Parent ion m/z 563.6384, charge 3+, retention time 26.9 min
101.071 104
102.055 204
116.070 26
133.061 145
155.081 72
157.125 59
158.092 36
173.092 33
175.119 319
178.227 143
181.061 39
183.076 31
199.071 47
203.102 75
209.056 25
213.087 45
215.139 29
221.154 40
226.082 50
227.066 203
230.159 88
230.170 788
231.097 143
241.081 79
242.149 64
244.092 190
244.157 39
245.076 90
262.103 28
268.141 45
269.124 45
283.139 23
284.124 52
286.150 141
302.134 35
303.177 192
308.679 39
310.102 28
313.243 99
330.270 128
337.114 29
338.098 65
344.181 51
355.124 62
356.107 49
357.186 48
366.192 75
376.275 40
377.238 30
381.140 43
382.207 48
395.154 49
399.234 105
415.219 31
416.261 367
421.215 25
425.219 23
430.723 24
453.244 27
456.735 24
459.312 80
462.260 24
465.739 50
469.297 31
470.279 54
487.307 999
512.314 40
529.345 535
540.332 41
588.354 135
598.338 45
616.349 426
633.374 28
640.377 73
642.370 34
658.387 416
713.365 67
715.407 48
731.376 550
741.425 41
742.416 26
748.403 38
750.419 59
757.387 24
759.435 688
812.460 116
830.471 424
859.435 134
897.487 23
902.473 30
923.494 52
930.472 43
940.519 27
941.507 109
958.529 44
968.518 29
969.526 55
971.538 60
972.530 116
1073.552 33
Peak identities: immonium Q = 101.071, immonium E = 102.055, AT-H2O internal = 155.081, y1-NH3 = 158.092, AT internal = 173.092, y1 = 175.119, TE-CO internal = 203.102, TE-H2O internal = 213.087, ED-H2O internal = 227.066, intact tag = 230.170, TE internal = 231.097, LQ internal = 242.149, DQ internal = 244.092, b2(2+) = 244.157, ED internal = 245.076, ATE-H2O internal = 284.124, y2-NH3 = 286.150, ATE internal = 302.134, y2 = 303.177, b3(2+) = 308.679, a1 = 330.270, TEI internal = 344.181, b4-H2O(2+) = 357.186, b4(2+) = 366.192, y3-NH3 = 399.234, ATEI internal = 415.219, y3 = 416.261, b5-H2O(2+) = 421.215, b6-H2O(2+) = 456.735, a2 = 459.312, b6(2+) = 465.739, b2-H2O = 469.297, b2-NH3 = 470.279, b2 = 487.307, y4-NH3 = 512.314, y4 = 529.345, a3 = 588.354, b3-H2O = 598.338, b3 = 616.349, y5-H2O = 640.377, y5 = 658.387, b4-H2O = 713.365, b4 = 731.376, y6-H2O = 741.425, y6 = 759.435, y7-H2O = 812.460, y7 = 830.471, b5 = 859.435, a6 = 902.473, b6 = 930.472, y8-H2O = 940.519, y8-NH3 = 941.507, y8 = 958.529, y9 = 1073.552
Sequence: K[+229.1629]EEDQATEILQR
How sure: high, 95%
Could also be: -
Formula: C68[13C]4H122N19[15N]O26
Calculated monoisotopic mass: 1687.8944 Da
Precursor error: -0.6 ppm
Intensity explained: 80%
Backbone bonds with an ion: 10 of 11
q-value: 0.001
Species: Rattus norvegicus
Stretches of unproven order: K1-E2

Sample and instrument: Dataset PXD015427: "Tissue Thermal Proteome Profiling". The sample originates from Rattus norvegicus. The peptides result from digestion with trypsin. The peptide ions were fragmented by HCD; the mass spectrometer was Q Exactive.